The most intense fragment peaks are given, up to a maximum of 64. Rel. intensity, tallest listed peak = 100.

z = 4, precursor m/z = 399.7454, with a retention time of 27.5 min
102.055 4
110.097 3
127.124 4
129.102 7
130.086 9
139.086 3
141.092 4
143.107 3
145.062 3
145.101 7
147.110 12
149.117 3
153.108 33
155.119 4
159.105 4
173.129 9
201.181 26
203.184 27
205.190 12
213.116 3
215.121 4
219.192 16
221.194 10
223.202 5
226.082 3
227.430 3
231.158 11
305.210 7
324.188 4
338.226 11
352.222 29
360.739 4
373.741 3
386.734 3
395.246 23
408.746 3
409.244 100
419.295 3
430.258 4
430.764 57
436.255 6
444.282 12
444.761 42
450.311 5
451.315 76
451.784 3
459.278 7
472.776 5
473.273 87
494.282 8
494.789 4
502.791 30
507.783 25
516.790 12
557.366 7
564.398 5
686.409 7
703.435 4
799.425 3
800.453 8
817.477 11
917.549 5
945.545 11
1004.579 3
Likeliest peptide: [+304.2054]-RLENAGSLK[+304.2054]
Reliability: high
Molecular formula: C55[13C]14H122N20[15N]2O20
Precursor error: -5.7 ppm
Share of listed intensity explained: 58%
Bonds covered: 7 of 8
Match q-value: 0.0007
Protein's organism: Capra hircus
Precursor neutral mass: 1594.952 Da
Residues whose order the peaks leave open: L2-E3
Fragment annotation: E immonium at 102.06, b1²⁺ at 231.16, whole tag at 305.21, b3²⁺ at 352.22, p-H2O⁴⁺ at 395.25, b4²⁺ at 409.24, b5-NH3²⁺ at 436.26, b5²⁺ at 444.76, y1 at 451.32, b6²⁺ at 473.27, y7-H2O²⁺ at 502.79, b7-H2O²⁺ at 507.78, b7²⁺ at 516.79, b2-NH3 at 557.37, y2 at 564.40, b3-NH3 at 686.41, b3 at 703.44, b4-NH3 at 800.45, b4 at 817.48, b6 at 945.55

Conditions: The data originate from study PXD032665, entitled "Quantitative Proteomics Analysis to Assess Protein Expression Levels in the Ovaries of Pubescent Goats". The sample was taken from Capra hircus. Experimental condition: strain: Anhui white goat; material: ovary; itraq mix: prepubertal and pubertal ovaries. Proteolysis: trypsin. Measurements were performed with Q Exactive HF as the instrument.